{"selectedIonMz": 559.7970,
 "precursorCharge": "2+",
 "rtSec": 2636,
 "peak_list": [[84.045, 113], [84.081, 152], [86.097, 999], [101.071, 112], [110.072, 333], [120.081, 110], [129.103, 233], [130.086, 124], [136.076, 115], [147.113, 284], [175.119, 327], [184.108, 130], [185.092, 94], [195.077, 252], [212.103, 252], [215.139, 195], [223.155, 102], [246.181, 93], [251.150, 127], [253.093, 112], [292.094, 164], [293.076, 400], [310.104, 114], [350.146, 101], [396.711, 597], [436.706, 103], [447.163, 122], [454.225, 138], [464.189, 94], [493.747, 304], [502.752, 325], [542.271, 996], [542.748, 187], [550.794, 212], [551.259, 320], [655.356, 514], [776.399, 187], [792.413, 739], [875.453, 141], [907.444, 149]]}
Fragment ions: 147.113: y1, 246.181: y2, 776.399: y7, 129.103: y1-18, 130.086: y1-17, 212.103: b2-18, 101.071: a1, 550.794: prec-18^2+, 84.045: Imm-Q-17, 84.081: Imm-K-17, 86.097: Imm-L/I
What it could be:
#1 QTLGDNIMVK (confidence 0.90)
PTMs: none
Molecular formula: C47H83N13O16S
Precursor error: -0.6 ppm
Share of listed intensity explained: 27%
Bond coverage: 3 of 9
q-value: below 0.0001
Order not fixed by the main ion series: Q1-L3, G4-M8

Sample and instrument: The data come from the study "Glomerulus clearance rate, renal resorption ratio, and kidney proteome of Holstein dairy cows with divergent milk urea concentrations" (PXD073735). The analysed material came from Bos taurus. Recorded for this sample: strain: German Holstein; material: kidney cortex and medulla; medium: total mixed ration, 15% crude protein. The protease here was trypsin. These spectra were measured on Q Exactive HF.